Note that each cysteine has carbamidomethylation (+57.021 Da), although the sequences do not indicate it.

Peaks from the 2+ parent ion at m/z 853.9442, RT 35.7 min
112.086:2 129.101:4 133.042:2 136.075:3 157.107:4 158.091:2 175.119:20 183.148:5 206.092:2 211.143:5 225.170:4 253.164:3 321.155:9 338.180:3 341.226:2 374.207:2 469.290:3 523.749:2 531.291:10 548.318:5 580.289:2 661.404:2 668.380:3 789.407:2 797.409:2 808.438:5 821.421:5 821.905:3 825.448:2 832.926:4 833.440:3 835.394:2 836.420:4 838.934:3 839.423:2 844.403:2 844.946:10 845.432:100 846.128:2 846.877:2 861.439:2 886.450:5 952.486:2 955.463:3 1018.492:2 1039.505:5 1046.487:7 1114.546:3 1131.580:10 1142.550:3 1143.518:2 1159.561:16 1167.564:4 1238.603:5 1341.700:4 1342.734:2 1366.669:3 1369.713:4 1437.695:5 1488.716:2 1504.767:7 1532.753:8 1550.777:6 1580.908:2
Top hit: RLAQAQSMCLPIYR
Match confidence: 0.99
PTMs: only the fixed ones; Monoisotopic mass: 1705.8756 Da; Bond coverage: 12 of 13
Fragment assignments:
112.086 2 immonium R-NH3
129.101 4 unknown
133.042 2 immonium C(cam)
136.075 3 immonium Y
157.107 4 y1-H2O
158.091 2 y1-NH3
175.119 20 y1
183.148 5 int(LP-CO)
206.092 2 unknown
211.143 5 int(LP)
225.170 4 unknown
253.164 3 b2-NH3
321.155 9 y2-NH3
338.180 3 y2
341.226 2 b3
374.207 2 int(PIY)
469.290 3 b4
523.749 2 b9(2+)
531.291 10 y4-NH3
548.318 5 y4
580.289 2 b10(2+)
661.404 2 y5
668.380 3 b6
789.407 2 unknown
797.409 2 unknown
808.438 5 unknown
821.421 5 y6
821.905 3 unknown
825.448 2 unknown
832.926 4 unknown
833.440 3 unknown
835.394 2 unknown
836.420 4 unknown
838.934 3 unknown
839.423 2 unknown
844.403 2 unknown
844.946 10 p-H2O(2+)
845.432 100 p-NH3(2+)
846.128 2 unknown
846.877 2 unknown
861.439 2 unknown
886.450 5 b8
952.486 2 y7
955.463 3 unknown
1018.492 2 a9
1039.505 5 y8
1046.487 7 b9
1114.546 3 unknown
1131.580 10 a10
1142.550 3 b10-NH3
1143.518 2 unknown
1159.561 16 b10
1167.564 4 y9
1238.603 5 y10
1341.700 4 unknown
1342.734 2 unknown
1366.669 3 y11
1369.713 4 b12
1437.695 5 y12
1488.716 2 unknown
1504.767 7 a13
1532.753 8 b13
1550.777 6 y13
1580.908 2 unknown

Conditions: Fragmentation used: HCD. These are synthetic peptides, not a digest.